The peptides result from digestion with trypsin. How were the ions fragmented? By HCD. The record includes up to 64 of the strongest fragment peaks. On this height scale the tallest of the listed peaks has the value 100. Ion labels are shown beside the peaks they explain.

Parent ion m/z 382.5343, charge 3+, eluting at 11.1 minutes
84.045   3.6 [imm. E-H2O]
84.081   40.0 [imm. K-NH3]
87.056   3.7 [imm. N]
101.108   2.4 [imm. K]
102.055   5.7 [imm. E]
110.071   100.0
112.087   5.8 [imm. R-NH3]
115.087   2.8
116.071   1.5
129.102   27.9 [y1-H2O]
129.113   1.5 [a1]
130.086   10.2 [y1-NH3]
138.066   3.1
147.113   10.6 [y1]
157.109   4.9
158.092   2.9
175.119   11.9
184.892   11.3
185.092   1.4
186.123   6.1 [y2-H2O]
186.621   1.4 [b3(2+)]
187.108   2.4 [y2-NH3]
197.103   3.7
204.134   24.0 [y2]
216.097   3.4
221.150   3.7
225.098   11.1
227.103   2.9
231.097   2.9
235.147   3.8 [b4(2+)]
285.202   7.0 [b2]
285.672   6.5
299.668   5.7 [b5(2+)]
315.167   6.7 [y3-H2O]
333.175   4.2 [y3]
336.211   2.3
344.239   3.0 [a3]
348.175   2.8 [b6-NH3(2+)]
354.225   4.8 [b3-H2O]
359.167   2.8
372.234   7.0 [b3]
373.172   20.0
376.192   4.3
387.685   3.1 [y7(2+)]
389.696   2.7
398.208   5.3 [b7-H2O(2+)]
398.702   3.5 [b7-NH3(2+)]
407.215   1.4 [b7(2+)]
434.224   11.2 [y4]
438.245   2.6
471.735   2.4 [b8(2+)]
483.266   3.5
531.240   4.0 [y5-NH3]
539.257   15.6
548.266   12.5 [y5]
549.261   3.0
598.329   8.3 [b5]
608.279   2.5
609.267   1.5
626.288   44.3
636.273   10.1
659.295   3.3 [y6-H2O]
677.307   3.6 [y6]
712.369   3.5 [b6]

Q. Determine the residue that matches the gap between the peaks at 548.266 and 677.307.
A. Peak-to-peak difference 129.041; matches glutamate (E), residue mass 129.043.

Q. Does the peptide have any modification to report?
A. Negative.

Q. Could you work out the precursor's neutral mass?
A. First m/z − 1.00728, then × 3: 1144.581 Da.

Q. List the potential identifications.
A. RKSPENTEGK
ID confidence: 99%